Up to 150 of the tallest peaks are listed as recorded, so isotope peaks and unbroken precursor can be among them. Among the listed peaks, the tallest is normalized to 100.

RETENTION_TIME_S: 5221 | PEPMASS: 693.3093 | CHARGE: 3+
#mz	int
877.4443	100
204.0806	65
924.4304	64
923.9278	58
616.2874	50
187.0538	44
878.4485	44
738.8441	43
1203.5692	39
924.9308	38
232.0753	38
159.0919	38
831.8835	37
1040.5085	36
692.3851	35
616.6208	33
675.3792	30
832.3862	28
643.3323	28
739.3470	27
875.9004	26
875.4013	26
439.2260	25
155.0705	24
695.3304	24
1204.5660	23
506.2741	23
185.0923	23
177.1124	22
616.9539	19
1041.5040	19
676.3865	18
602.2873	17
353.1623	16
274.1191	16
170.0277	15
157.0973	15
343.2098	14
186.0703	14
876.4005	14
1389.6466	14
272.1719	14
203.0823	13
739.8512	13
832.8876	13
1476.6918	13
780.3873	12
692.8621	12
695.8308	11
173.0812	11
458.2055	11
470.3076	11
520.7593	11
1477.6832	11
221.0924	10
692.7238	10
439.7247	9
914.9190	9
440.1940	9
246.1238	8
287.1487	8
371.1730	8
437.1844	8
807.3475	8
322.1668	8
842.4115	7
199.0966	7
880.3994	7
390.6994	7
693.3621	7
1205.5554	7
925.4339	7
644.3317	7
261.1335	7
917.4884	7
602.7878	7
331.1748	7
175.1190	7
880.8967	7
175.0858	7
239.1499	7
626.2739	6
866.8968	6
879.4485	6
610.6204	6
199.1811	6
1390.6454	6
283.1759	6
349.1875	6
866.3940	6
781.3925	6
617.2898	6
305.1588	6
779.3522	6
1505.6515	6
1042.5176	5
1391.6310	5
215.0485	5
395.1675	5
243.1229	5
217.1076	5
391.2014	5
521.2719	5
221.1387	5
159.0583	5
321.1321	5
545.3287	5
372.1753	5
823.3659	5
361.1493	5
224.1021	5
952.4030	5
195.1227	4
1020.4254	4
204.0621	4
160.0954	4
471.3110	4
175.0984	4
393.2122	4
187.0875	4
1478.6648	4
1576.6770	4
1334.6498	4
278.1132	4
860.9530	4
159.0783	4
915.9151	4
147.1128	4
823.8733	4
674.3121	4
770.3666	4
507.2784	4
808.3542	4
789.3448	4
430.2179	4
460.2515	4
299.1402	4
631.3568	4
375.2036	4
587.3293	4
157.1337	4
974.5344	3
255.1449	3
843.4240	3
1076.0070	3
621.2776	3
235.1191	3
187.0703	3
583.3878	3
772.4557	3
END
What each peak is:
* 175.1190 = y1+
* 272.1719 = y2+
* 343.2098 = y3+
* 506.2741 = y4+
* 643.3323 = y5+
* 322.1668 = y5++
* 780.3873 = y6+
* 390.6994 = y6++
* 877.4443 = y7+
* 439.2260 = y7++
* 1040.5085 = y8+
* 520.7593 = y8++
* 1203.5692 = y9+
* 602.2873 = y9++
* 1389.6466 = y10+
* 695.3304 = y10++
* 1476.6918 = y11+
* 738.8441 = y11++
* 831.8835 = y12++
* 875.4013 = y13++
* 923.9278 = y14++
* 616.2874 = y14+++
* 232.0753 = b2+
* 952.4030 = b15++
* 255.1449 = y2-NH3+
* 823.3659 = y12-NH3++
* 866.3940 = y13-H2O++
* 914.9190 = y14-H2O++
* 204.0806 = a2+
* 157.0973 = internal-PS-CO
* 185.0923 = internal-PS
* 235.1191 = internal-PH
* 246.1238 = internal-SW-CO
* 274.1191 = internal-SW
* 353.1623 = internal-PSW-H2O
* 361.1493 = internal-SWS
* 371.1730 = internal-PSW
* 372.1753 = internal-PHH
* 437.1844 = internal-SWY
* 458.2055 = internal-PSWS
* 807.3475 = internal-PSWSWY
* 159.0919 = Imm-W
* 160.0954 = Imm-W iso1
* 391.2014 = y6++ iso1
* 439.7247 = y7++ iso1
* 507.2784 = y4+ iso1
* 602.7878 = y9++ iso1
* 616.6208 = y14+++ iso1
* 616.9539 = y14+++ iso2
* 617.2898 = y14+++ iso3
* 644.3317 = y5+ iso1
* 695.8308 = y10++ iso1
* 739.3470 = y11++ iso1
* 739.8512 = y11++ iso2
* 781.3925 = y6+ iso1
* 808.3542 = internal-PSWSWY iso1
* 823.8733 = y12-NH3++ iso1
* 832.3862 = y12++ iso1
* 832.8876 = y12++ iso2
* 866.8968 = y13-H2O++ iso1
* 875.9004 = y13++ iso1
* 876.4005 = y13++ iso2
* 878.4485 = y7+ iso1
* 879.4485 = y7+ iso2
* 924.4304 = y14++ iso1
* 924.9308 = y14++ iso2
* 925.4339 = y14++ iso3
* 1041.5040 = y8+ iso1
* 1204.5660 = y9+ iso1
* 1390.6454 = y10+ iso1
* 1477.6832 = y11+ iso1
Rank 1: GC(+71.04)PSWSWYYPHHYAPR
Match probability: 0.75
Neutral mass: 2076.906 Da

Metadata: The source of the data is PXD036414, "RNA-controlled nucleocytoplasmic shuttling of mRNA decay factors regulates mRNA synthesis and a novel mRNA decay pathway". Sample source (organism): Saccharomyces cerevisiae. Sample details: treatment: anti-FLAG pull-down (bait Xrn1-FLAG); extract: SDS-PAGE in-gel tryptic digest. Cleaved with trypsin. Instrument and fragmentation method: Q Exactive, HCD.